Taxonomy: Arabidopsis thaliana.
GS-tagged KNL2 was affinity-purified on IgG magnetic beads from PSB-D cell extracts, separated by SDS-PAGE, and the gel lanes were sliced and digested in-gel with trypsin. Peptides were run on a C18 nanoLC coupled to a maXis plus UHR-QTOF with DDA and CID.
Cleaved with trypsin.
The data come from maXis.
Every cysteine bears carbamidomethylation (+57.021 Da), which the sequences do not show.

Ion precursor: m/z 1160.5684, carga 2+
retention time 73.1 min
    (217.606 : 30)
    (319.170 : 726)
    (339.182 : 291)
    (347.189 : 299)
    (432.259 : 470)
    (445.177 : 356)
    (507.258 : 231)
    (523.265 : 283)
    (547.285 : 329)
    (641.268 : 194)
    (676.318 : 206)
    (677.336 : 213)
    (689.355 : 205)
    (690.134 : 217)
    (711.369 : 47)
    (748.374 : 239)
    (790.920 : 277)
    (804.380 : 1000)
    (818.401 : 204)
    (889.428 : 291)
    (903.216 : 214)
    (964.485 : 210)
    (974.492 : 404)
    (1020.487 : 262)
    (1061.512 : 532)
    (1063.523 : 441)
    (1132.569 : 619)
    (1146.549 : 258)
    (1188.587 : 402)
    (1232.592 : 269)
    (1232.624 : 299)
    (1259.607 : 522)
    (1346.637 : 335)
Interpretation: LDLSM[Oxidation]LEAEAVASGLGAEDLGSR
Certainty: confident
Alternative assignments: none
Modifications: oxidation on M5
Precursor mass error: -1.8 ppm
Matched intensity: 57%
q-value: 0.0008
Source protein: SART-1 family protein DOT2 (DOT2, Q9LFE0)
Species: Arabidopsis thaliana
Residues the ladder does not order: L1-L6, E9-V11, G14-L15, G16-A17, G21-R23
Ion assignments:
    (217.606 : 30) ?
    (319.170 : 726) y3
    (339.182 : 291) ?
    (347.189 : 299) ?
    (432.259 : 470) y4
    (445.177 : 356) ?
    (507.258 : 231) ?
    (523.265 : 283) ?
    (547.285 : 329) y5
    (641.268 : 194) ?
    (676.318 : 206) y6
    (677.336 : 213) ?
    (689.355 : 205) b6
    (690.134 : 217) ?
    (711.369 : 47) ?
    (748.374 : 239) ?
    (790.920 : 277) ?
    (804.380 : 1000) y8
    (818.401 : 204) b7
    (889.428 : 291) b8
    (903.216 : 214) ?
    (964.485 : 210) ?
    (974.492 : 404) y10
    (1020.487 : 262) ?
    (1061.512 : 532) y11
    (1063.523 : 441) ?
    (1132.569 : 619) y12
    (1146.549 : 258) ?
    (1188.587 : 402) b11
    (1232.592 : 269) ?
    (1232.624 : 299) ?
    (1259.607 : 522) b12
    (1346.637 : 335) b13